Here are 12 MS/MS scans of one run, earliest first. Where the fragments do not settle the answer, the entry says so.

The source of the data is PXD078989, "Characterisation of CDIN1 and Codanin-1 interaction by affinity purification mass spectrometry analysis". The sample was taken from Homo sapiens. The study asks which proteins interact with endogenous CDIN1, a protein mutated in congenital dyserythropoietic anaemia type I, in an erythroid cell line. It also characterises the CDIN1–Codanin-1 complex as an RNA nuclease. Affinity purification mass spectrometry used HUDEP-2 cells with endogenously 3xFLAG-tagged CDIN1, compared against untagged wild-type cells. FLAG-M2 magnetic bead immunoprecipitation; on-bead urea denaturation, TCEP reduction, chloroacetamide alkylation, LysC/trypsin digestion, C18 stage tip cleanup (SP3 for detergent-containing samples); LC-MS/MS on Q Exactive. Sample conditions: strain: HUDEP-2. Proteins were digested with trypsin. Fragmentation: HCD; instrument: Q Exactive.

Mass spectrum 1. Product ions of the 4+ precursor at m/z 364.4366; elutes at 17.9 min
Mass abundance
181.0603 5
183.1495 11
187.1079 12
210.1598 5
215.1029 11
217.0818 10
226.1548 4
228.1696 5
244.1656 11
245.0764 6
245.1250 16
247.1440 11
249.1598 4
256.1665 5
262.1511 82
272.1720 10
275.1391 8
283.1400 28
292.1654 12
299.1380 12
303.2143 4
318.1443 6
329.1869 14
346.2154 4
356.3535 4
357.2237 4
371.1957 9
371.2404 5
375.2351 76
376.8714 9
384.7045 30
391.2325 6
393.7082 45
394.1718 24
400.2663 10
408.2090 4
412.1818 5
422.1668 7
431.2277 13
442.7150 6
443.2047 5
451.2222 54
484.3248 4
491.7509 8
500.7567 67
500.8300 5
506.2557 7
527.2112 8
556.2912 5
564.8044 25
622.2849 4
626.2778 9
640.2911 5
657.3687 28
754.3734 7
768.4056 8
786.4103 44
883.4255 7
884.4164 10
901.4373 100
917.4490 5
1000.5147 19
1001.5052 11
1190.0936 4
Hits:
1. YYKVDEN[-17.0265]GKISR	moderate
Neutral mass: 1453.717 Da
Fragment matches: y8 (901.4373), y2 (262.1511), y3 (375.2351), y9++ (500.7567), y8++ (451.2222), y7++ (393.7082), y7 (786.4103), y7-H2O++ (384.7045), y6 (657.3687), int(N[-17.0265]GK) (283.1400), y10++ (564.8044), y9 (1000.5147), y2-NH3 (245.1250), y6++ (329.1869), y11+++ (431.2277), int(YK) (292.1654), a2 (299.1380), int(VD-CO) (187.1079), int(VD) (215.1029), int(DE-CO) (217.0818), y8-NH3 (884.4164), y10+++ (376.8714), y9-H2O++ (491.7509), y7-H2O (768.4056), y8-H2O (883.4255), int(DE) (245.0764), int(YKV) (391.2325), int(KV) (228.1696), y10-NH3++ (556.2912), int(EN[-17.0265]GK) (412.1818), y3-H2O (357.2237)

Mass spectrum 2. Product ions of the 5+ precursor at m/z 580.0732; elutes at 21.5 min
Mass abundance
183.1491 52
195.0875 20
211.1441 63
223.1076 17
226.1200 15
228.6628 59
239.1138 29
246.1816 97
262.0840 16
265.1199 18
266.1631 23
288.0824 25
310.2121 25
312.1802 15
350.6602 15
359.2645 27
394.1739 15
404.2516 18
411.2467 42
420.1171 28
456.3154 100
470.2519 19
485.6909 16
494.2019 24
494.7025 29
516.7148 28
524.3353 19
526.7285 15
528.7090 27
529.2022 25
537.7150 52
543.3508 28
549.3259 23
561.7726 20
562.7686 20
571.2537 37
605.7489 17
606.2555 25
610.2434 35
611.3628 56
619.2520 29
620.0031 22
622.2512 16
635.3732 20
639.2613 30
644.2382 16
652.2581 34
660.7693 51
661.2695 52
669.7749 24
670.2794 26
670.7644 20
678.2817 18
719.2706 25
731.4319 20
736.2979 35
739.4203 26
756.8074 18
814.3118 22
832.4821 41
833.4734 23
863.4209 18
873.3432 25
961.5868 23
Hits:
1. [+43.0058]-DEYERHNSYTC[+57.0215]EATHKTSTSPIVK	strong
Calculated monoisotopic mass: 2895.3093 Da
Precursor error: +7.0 ppm
Intensity explained: 62%
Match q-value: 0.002
Neutral mass: 2895.330 Da
Residues whose order the peaks leave open: D1-E2, Y3-R5, C11-E12, A13-T14, H15-K16, S18-T19, V23-K24
Fragment matches: y4 (456.3154), y2 (246.1816), int(PI) (211.1441), y4++ (228.6628), int(PI-CO) (183.1491), b10-NH3++ (661.2695), b8++ (537.7150), b10-H2O++ (660.7693), y8 (832.4821), b5 (736.2979), b9-H2O++ (610.2434), int(TH) (239.1138), b7++ iso1 (494.7025), b9++ (619.2520), y5 (543.3508), y3 (359.2645), b8-H2O++ (528.7090), b10++ iso1 (670.2794), int(PIV) (310.2121), b8-NH3++ (529.2022), b2 (288.0824), b6 (873.3432), b5-NH3 (719.2706), b10++ (669.7749), b7++ (494.2019), y10++ (549.3259), int(HK) (266.1631), b12++ (814.3118), y7 (731.4319), y12++ (635.3732), int(YT) (265.1199), b7-NH3++ (485.6909), int(TC[+57.0215]) (262.0840)

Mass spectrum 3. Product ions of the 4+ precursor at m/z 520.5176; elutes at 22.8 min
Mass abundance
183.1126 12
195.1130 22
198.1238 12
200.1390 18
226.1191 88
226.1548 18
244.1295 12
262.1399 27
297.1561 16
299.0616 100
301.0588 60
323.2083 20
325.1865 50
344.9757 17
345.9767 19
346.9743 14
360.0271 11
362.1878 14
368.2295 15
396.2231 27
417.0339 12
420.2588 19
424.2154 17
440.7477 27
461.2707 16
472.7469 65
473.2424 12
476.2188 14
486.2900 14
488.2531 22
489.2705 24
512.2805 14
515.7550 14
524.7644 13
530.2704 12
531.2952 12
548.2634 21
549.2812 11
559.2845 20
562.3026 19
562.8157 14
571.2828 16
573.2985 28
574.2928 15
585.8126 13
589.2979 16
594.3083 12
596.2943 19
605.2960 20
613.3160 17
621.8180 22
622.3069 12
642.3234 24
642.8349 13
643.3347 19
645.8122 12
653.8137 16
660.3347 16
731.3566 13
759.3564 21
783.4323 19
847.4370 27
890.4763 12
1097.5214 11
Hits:
1. APQVYTIPPPKEQMAKDK, carrying a potassium ion in place of a proton (+37.956 Da) at an undetermined site	weak
Neutral mass: 2078.041 Da
Fragment matches: y2 (262.1399), b4 (396.2231), b6-H2O (642.3234), b5 (559.2845), b3 (297.1561), b6 (660.3347), y4 (461.2707), y11++ (653.8137), a4 (368.2295), y2-H2O (244.1295), a5 (531.2952)

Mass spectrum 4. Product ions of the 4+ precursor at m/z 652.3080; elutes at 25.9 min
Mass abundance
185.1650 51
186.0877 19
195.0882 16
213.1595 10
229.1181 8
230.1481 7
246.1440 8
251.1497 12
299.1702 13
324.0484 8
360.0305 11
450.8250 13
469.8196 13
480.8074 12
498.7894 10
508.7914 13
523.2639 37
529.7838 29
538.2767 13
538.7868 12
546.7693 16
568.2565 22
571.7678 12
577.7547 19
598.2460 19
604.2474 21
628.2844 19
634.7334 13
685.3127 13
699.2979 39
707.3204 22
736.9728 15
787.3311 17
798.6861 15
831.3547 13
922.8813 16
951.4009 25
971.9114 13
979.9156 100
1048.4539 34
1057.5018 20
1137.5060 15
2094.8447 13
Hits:
1. VLGQLHGGPSSC[+57.0215]SATGTN[+0.9840]RSDQYGR	moderate
Neutral mass: 2605.203 Da
Fragment matches: y19++ (979.9156), a2 (185.1650), y20+++ (699.2979), y4 (523.2639), y20++ (1048.4539), y18++ (951.4009), y13++ (707.3204), y11++ (628.2844), int(GQ) (186.0877), y10++ (577.7547), y14++ (787.3311), y17++ (922.8813), int(HG) (195.0882), y23+++ (798.6861), int(LGQ) (299.1702), int(LH) (251.1497), b2 (213.1595)

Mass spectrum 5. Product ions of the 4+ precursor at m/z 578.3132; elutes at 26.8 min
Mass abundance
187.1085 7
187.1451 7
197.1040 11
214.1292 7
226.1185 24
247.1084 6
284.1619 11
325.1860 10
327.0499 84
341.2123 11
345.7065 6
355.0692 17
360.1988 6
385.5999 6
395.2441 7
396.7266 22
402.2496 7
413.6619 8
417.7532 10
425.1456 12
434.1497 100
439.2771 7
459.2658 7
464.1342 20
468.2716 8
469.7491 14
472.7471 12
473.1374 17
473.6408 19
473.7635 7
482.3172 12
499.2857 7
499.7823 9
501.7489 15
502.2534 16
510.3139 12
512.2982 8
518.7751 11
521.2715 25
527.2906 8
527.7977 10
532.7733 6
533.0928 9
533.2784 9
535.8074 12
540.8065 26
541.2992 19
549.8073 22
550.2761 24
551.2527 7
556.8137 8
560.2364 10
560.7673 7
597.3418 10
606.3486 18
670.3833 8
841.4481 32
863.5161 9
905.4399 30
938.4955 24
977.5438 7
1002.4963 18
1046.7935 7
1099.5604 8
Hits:
1. GRPKAPQVYTIPPPK[+58.0055]EQM[+15.9949]AK	very weak
2. GRPKAPQVYTIPPPKEQM[+15.9949]AK[+58.0055]	very weak
The fragments leave the site open.
Neutral mass: 2309.224 Da
Fragment matches (first sequence): y7 (905.4399), b10-H2O++ (540.8065), y9++ (550.2761), y8-CH4SO (938.4955), b10++ (549.8073), b10-NH3++ (541.2992), y8 (1002.4963), b11++ (606.3486), y8++ iso1 (502.2534), y8++ (501.7489), y8-CH4SO++ (469.7491), b5 (510.3139), a5 (482.3172), b2-NH3 (197.1040), int(PQV) (325.1860), b11-H2O++ (597.3418), b8++ (417.7532), y9 (1099.5604), b2 (214.1292), b4 (439.2771), b9++ (499.2857)

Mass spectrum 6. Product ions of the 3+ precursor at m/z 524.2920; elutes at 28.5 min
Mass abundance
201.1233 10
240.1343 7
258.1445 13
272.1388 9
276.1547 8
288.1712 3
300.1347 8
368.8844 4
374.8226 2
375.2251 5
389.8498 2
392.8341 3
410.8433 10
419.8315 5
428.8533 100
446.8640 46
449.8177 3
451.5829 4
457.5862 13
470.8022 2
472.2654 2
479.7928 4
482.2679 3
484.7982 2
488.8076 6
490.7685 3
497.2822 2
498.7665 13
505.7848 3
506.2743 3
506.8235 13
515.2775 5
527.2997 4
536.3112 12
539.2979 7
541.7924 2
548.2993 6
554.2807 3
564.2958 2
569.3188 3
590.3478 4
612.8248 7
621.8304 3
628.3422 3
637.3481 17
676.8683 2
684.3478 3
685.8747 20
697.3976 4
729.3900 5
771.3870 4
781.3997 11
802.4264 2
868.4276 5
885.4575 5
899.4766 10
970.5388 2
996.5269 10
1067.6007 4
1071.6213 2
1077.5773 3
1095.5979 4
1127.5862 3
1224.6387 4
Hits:
1. LSPW[+15.9949]IRPDSKVEK	moderate
Neutral mass: 1569.854 Da
Fragment matches: y11++ (685.8747), y10++ (637.3481), y11+++ (457.5862), y2-H2O (258.1445), y9++ (536.3112), int(PW[+15.9949]IRPD) (781.3997), b2 (201.1233), y2 (276.1547), y12++ (729.3900), y3 (375.2251), y5 (590.3478), int(PW[+15.9949]IR) (569.3188), y10-H2O++ (628.3422), int(W[+15.9949]IR) (472.2654), y7 (802.4264), y11-H2O++ (676.8683), y9 (1071.6213)

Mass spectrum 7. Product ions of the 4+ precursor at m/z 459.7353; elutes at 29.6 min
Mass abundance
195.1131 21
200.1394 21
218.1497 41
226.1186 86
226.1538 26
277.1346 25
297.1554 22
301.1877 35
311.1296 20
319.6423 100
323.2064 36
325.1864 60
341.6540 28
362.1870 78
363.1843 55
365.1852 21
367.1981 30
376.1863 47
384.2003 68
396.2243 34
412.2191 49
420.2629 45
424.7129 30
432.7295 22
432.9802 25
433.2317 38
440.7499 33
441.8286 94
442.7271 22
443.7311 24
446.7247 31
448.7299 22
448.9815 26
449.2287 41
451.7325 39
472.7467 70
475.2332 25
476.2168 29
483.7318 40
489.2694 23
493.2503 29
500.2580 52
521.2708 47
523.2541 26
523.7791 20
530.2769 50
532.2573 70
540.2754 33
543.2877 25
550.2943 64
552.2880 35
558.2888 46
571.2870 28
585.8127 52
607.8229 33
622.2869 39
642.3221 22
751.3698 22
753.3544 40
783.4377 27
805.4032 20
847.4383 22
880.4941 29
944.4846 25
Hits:
1. APQVYTIPPPKEQMAK plus a potassium ion in place of a proton (+37.956 Da), site not determined	weak
Neutral mass: 1834.912 Da
Fragment matches: y9++ (532.2573), y2 (218.1497), y8++ (483.7318), b4 (396.2243), y9-H2O++ (523.2541), b3 (297.1554), b6-H2O (642.3221), y2-H2O (200.1394)

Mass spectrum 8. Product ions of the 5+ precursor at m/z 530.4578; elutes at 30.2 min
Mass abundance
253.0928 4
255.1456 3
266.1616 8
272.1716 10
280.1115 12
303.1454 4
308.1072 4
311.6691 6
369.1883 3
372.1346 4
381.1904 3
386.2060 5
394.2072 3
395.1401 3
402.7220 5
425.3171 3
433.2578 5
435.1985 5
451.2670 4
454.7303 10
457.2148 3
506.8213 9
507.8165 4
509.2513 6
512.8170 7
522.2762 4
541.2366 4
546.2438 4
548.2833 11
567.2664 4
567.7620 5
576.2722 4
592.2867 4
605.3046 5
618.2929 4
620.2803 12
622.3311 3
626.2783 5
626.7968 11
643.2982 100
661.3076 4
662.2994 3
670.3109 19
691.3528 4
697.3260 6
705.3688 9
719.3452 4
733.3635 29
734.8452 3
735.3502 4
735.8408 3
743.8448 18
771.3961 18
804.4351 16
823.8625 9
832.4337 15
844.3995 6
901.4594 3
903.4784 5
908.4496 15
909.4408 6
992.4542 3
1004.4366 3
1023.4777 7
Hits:
1. AVLYRN[+0.9840]GQVC[+57.0215]FSTQDHKPC[+57.0215]NPR	moderate
2. AVLYRNGQVC[+57.0215]FSTQDHKPC[+57.0215]NPR as its M+1 isotope	very weak
The 1 Da shift has two readings: isotope or deamidation.
Species: Homo sapiens
Neutral mass: 2647.253 Da
Fragment matches (first sequence): y5 (643.2982), y11++ (670.3109), y6 (771.3961), y12++ (743.8448), y7 (908.4496), int(C[+57.0215]F-CO) (280.1115), int(LYRN[+0.9840]) (548.2833), y10++ (626.7968), y7++ (454.7303), y2 (272.1716), y13++ (823.8625), int(HK) (266.1616), y8 (1023.4777), y5-NH3 (626.2783), b8 (903.4784), y9-NH3++ (567.7620), int(YRN[+0.9840]) (435.1985), int(LYR) (433.2578), y9++ (576.2722), int(DH) (253.0928), y9-H2O++ (567.2664), y11-H2O++ (661.3076), y12-H2O++ iso1 (735.3502), y4 (546.2438), int(PC[+57.0215]N) (372.1346), int(C[+57.0215]F) (308.1072), y2-NH3 (255.1456), int(DHK) (381.1904), y3-NH3 (369.1883), y12-H2O++ (734.8452), int(C[+57.0215]FS) (395.1401), int(RN[+0.9840]GQ) (457.2148)

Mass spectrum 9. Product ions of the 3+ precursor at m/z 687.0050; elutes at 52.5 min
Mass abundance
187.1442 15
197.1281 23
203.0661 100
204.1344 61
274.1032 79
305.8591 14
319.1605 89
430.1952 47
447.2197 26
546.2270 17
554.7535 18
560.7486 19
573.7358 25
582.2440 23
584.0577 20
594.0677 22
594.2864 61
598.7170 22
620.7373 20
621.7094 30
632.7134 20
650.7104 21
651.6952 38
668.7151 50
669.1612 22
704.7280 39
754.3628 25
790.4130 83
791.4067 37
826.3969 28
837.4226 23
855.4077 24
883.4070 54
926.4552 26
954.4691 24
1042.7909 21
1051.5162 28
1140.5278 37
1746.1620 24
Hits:
1. SDAIGPREQWEPVFQN[+0.9840]GK	very strong
Calculated monoisotopic mass: 2057.9807 Da
Precursor error: +6.1 ppm
Intensity explained: 49%
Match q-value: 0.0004
Species: Homo sapiens
Neutral mass: 2057.993 Da
Residues whose order the peaks leave open: S1-D2, I4-E8, P12-V13, G17-K18
Fragment matches: b2 (203.0661), y3 (319.1605), y7 (790.4130), b3 (274.1032), y2 (204.1344), y5 (594.2864), y4-NH3 (430.1952), b10 (1140.5278), b8 (826.3969), y4 (447.2197), b9 (954.4691), int(PV) (197.1281)

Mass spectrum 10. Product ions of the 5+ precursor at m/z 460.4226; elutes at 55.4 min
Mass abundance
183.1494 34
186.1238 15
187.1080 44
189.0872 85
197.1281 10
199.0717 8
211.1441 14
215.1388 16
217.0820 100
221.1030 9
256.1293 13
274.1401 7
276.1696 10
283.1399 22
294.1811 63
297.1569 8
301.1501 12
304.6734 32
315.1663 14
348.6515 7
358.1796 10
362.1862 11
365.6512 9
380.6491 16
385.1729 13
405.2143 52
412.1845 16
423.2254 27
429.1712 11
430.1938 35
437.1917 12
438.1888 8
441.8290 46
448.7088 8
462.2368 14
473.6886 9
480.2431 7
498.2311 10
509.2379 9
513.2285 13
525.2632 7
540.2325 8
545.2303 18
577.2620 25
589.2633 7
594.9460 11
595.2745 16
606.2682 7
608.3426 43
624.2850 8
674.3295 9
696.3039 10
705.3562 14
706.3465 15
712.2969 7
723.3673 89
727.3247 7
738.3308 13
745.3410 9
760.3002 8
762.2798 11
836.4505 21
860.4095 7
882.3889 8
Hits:
1. SVSELPIM[+15.9949]HQDWLNGKEFK plus an aluminium ion in place of three protons (+23.958 Da), site not determined	very weak
Neutral mass: 2297.077 Da
Fragment matches: y2 (294.1811), y3-H2O (405.2143), b2 (187.1080), y5 (608.3426), y5++ (304.6734), y3 (423.2254), int(GKEF) (462.2368), y6-NH3 (705.3562), int(GKE) (315.1663), b3-H2O (256.1293), b4-H2O (385.1729), int(PIM[+15.9949]HQD[+23.9581]) (762.2798), y14+++ (594.9460), y2-H2O (276.1696), int(PIM[+15.9949]) (358.1796), int(GKE-H2O) (297.1569), b3 (274.1401)

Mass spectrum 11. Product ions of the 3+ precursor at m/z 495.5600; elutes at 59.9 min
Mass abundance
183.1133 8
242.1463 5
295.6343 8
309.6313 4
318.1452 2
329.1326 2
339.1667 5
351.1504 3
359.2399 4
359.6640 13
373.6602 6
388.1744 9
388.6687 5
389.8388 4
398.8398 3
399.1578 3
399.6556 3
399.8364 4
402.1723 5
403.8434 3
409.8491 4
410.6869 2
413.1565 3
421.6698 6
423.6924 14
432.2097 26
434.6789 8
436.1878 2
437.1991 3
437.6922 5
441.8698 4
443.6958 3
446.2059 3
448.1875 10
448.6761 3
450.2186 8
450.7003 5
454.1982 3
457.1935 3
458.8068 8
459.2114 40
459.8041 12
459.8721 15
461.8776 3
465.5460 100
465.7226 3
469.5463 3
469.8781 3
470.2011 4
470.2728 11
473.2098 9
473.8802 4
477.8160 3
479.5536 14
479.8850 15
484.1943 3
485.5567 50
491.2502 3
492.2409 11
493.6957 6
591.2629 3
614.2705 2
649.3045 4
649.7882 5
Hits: unassigned
Neutral mass: 1483.658 Da

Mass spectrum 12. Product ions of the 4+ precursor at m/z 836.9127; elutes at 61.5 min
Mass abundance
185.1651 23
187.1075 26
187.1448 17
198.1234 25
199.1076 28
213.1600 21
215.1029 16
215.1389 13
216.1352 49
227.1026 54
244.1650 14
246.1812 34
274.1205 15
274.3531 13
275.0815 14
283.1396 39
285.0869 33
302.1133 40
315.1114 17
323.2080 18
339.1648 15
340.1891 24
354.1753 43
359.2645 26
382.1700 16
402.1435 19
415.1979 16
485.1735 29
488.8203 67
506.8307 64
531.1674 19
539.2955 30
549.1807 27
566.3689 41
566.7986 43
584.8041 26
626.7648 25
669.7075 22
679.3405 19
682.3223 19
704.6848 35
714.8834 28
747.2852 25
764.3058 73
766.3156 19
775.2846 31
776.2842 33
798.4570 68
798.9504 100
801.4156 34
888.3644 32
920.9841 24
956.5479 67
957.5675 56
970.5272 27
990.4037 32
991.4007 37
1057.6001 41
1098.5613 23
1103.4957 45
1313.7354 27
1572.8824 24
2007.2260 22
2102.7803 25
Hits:
1. SKPGC[+57.0215]SM[+15.9949]PEIWDVEDPANAGKTPLC[+57.0215]NLLVK as its M+2 isotope	weak
2. SKPGC[+57.0215]SM[+15.9949]PEIWDVEDPAN[+0.9840]AGKTPLC[+57.0215]NLLVK as its M+1 isotope	very weak
3. SKP[+15.9949]GC[+57.0215]SMPEIWDVEDPANAGKTPLC[+57.0215]NLLVK as its M+2 isotope	very weak
Species: Homo sapiens
Neutral mass: 3343.622 Da (M+2 peak)
Fragment matches (first sequence): b7 (764.3058), y15++ (798.4570), y8 (956.5479), b2 (216.1352), b10 (1103.4957), int(PANA) (354.1753), y9 (1057.6001), int(PAN) (283.1396), b9 iso1 (991.4007), y2 (246.1812), b9 (990.4037), int(PANAGK) (539.2955), b2-NH3 (199.1076), y12 (1313.7354), int(PGC[+57.0215]SM[+15.9949]) (549.1807), y3 (359.2645), b7-NH3 (747.2852), b2-H2O (198.1234), int(PEI) (340.1891), int(PGC[+57.0215]S) (402.1435), int(PGC[+57.0215]) (315.1114), int(IWD) (415.1979)